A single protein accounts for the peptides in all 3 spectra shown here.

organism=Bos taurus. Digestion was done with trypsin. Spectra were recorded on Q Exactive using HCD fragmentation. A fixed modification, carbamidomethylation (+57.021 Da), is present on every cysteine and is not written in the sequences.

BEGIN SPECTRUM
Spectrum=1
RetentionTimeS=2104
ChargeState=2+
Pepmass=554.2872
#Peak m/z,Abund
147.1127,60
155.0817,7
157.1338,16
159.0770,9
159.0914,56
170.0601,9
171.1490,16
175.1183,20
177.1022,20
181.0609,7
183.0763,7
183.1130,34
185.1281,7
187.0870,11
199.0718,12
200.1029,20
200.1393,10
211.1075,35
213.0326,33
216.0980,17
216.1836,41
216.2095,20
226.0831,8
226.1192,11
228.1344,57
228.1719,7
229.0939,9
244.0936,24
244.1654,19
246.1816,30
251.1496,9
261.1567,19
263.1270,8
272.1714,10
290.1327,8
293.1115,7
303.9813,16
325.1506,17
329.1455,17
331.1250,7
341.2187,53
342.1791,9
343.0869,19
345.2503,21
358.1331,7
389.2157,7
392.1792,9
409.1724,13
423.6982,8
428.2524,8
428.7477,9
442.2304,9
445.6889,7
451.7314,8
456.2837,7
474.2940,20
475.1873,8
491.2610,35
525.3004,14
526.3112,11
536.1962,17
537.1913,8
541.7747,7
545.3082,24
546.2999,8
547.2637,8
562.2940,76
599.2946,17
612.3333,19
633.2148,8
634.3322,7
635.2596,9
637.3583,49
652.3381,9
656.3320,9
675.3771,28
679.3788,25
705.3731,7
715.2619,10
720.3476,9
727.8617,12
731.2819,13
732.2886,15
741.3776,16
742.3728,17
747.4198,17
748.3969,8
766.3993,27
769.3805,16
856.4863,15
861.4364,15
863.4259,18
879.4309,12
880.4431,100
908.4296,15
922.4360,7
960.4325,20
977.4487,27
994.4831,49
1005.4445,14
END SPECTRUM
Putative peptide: LNNEYEVVK (prob. 99%)
Explained peaks: y7 880.4431, y1 147.1127, b2 228.1344, y5 637.3583, y8 994.4831, b2-NH3 211.1075, y2 246.1816, y8-NH3 977.4487, y6 766.3993, y3 345.2503, y4 474.2940, b3-NH3 325.1506, int. NEYE 536.1962, a2 200.1393, b3 342.1791, int. YEV 392.1792, y6-H2O 748.3969, y2-H2O 228.1719, y4-H2O 456.2837

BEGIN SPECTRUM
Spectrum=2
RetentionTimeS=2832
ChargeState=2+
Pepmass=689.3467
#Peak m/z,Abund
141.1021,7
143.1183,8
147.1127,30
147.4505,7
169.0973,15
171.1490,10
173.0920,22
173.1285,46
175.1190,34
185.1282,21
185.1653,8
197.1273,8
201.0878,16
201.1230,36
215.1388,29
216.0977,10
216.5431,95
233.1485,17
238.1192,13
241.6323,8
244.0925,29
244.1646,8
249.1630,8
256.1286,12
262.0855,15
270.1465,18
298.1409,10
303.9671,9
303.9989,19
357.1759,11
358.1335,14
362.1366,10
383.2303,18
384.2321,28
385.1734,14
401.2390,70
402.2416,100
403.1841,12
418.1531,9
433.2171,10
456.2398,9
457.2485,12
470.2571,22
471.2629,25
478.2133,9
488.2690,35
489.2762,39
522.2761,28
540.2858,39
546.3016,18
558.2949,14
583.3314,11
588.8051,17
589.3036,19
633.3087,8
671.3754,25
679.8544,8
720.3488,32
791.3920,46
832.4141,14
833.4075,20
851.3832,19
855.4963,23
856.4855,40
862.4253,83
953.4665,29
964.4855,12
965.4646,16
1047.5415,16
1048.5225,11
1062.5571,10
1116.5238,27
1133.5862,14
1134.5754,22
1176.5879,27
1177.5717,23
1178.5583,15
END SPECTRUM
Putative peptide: LSDSIAASSELER (prob. 99%)
Explained peaks: y8 862.4253, a2 173.1285, y7 791.3920, b2 201.1230, y1 175.1190, y6 720.3488, y11 1177.5717, b4-H2O 385.1734, b9 832.4141, b4 403.1841, y10 1062.5571, b3-H2O 298.1409, y5 633.3087

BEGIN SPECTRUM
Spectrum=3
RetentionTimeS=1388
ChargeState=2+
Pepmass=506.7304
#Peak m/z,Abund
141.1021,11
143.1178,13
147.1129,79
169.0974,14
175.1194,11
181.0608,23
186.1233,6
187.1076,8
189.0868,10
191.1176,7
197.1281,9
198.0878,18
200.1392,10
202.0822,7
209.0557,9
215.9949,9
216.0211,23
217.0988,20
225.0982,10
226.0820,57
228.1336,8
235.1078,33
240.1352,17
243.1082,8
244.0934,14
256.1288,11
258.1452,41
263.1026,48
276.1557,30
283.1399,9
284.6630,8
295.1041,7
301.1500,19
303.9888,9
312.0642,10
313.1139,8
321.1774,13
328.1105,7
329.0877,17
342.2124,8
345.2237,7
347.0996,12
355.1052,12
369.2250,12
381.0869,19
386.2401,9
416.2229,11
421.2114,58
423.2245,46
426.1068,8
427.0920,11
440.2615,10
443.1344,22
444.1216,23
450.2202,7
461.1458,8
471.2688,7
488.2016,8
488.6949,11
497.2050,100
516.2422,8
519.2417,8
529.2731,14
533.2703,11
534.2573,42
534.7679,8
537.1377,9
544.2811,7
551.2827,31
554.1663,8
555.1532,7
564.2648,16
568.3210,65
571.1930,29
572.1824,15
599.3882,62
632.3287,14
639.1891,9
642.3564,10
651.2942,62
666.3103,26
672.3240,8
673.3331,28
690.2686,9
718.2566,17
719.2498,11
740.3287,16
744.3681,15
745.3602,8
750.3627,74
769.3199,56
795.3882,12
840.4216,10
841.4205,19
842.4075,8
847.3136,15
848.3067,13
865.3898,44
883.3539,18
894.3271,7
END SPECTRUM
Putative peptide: FDVSNESSK (prob. 90%)
Explained peaks: y1 147.1129, y7 750.3627, y6 651.2942, b2 263.1026, y8 865.3898, a2 235.1078, y4-NH3++ 217.0988, int. VSN 301.1500, y5 564.2648, y3 321.1774, int. VSN-H2O 283.1399, y4 450.2202

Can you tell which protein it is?
Thyroid hormone receptor interactor 11 (TRIP11, A0A3Q1MQ84).